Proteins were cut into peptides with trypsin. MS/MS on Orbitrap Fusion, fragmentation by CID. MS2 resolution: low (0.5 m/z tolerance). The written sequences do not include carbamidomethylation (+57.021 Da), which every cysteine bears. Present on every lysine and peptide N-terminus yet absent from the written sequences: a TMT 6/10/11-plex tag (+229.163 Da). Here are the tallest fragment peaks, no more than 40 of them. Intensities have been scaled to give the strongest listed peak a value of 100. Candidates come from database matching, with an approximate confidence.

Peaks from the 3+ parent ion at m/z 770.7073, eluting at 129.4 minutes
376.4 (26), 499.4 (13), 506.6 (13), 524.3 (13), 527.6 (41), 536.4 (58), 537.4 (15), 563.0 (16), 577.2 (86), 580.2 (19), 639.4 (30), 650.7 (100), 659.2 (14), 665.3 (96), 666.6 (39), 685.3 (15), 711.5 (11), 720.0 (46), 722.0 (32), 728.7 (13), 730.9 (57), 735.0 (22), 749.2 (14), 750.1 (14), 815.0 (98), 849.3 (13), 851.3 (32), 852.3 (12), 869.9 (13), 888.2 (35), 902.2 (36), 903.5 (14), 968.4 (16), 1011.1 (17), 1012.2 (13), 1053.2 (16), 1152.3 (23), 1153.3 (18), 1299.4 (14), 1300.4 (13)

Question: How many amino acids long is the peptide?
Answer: The peptide has 15 residues.

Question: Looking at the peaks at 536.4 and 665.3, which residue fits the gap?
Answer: Gap of 128.9 observed, consistent with residue mass 129.0 for glutamate (E).

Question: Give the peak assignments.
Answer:
mz,ion
650.7,b(9)^2
665.3,y(3)
577.2,b(8)^2
536.4,y(2)
720.0,b(4)
527.6,b(7)^2
888.2,b(13)^2 or b(6)-H2O
851.3,y(5)
1152.3,b(8)
580.2,y(7)^2
1153.3,b(8) M+1
1011.1,y(6)
1053.2,b(7)
537.4,y(2) M+1
1299.4,b(9)
1012.2,y(6) M+1
1300.4,b(9) M+1
849.3,b(5)
852.3,y(5) M+1

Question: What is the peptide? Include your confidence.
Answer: FM[+15.9949]PVEGM[+15.9949]VFCSVECK
Chance of being right: 0.99